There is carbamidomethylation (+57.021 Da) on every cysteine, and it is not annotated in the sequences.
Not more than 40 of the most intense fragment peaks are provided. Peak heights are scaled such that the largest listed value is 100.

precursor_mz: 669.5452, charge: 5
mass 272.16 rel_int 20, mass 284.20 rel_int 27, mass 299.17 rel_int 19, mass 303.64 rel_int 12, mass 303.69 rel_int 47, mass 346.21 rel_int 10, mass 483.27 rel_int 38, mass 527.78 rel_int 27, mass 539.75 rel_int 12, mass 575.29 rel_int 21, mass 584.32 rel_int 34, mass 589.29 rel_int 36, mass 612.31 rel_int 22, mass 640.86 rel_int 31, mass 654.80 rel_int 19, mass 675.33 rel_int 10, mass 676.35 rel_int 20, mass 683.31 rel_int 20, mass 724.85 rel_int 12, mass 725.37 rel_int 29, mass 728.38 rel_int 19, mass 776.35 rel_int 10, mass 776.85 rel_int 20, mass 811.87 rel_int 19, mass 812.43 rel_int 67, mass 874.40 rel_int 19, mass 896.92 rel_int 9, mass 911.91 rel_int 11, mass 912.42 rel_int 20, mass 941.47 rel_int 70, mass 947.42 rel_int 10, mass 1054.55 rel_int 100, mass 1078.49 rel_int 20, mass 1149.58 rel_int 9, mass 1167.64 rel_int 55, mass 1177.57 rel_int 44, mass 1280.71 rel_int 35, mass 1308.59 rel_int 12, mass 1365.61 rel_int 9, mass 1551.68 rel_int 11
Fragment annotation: [(346.21, "y3"), (483.27, "y4"), (612.31, "y5"), (812.43, "y7"), (941.47, "y8"), (1054.55, "y9"), (527.78, "y9 2+"), (1167.64, "y10"), (584.32, "y10 2+"), (1280.71, "y11"), (640.86, "y11 2+"), (272.16, "b3"), (675.33, "b12 2+"), (724.85, "b13 2+"), (589.29, "b16 3+"), (911.91, "b17 2+"), (874.40, "b16-H2O 2+"), (284.20, "int(AVL)"), (299.17, "int(GAAV)")]
Putative peptide: SAIPFDKDRN(deam)GFVMGEGAAVLILESLEHAQK (0.70) or SAIPFDKDR(cit)NGFVMGEGAAVLILESLEHAQK (0.05)
Same sequence; the site is what is uncertain.
Precursor neutral mass: 3342.690 Da

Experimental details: Organism of origin: Streptococcus mutans serotype C. The proteins had been digested by trypsin. Source instrument: Q Exactive HF.